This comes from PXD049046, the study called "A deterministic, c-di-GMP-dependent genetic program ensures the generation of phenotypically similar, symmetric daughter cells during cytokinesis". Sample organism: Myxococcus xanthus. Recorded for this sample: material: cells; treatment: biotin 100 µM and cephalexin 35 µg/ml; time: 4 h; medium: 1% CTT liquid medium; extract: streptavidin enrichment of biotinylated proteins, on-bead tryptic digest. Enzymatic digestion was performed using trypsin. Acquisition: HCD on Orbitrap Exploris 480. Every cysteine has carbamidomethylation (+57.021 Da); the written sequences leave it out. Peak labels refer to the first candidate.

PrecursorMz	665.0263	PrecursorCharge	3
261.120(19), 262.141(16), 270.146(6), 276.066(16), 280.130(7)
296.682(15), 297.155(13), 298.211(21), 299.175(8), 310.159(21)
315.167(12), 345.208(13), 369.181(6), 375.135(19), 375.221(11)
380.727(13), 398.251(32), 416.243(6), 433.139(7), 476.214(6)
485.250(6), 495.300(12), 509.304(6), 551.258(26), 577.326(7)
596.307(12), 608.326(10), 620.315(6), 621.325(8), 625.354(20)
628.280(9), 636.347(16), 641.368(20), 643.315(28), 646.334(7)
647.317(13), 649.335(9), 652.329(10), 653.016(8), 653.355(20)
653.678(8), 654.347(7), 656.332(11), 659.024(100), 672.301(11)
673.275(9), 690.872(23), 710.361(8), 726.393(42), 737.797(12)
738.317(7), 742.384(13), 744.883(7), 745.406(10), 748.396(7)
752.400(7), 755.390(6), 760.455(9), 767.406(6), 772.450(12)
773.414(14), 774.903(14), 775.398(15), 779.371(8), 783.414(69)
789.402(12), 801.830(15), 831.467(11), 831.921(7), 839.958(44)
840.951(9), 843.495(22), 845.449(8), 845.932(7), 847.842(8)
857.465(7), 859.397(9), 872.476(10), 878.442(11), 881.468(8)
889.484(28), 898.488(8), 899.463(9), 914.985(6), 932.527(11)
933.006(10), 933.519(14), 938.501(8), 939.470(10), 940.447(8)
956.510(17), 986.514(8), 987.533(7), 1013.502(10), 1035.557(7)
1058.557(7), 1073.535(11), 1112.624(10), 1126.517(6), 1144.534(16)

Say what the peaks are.
262.141 (y2); 297.155 (b3-H2O); 315.167 (b3); 375.221 (y3); 596.307 (b6-NH3); 625.354 (y11++); 659.024 (p-H2O+++); 690.872 (y12++); 726.393 (y13++); 744.883 (b14-NH3++); 774.903 (y14-NH3++); 775.398 (y14-NH3++ 13C); 783.414 (y14++); 839.958 (y15++); 857.465 (b16-H2O++); 889.484 (y16++); 914.985 (b17-H2O++); 933.006 (y17++)

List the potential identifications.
{"QSVLNAMANVRPSHLLDK": "99%"}

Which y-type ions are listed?
y2, y3, y11, y12, y13, y14, y15, y16 and y17.

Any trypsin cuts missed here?
None were missed.

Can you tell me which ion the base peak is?
Ion: p-H2O+++. m/z: 659.024. Corresponds to the whole peptide after loss of water.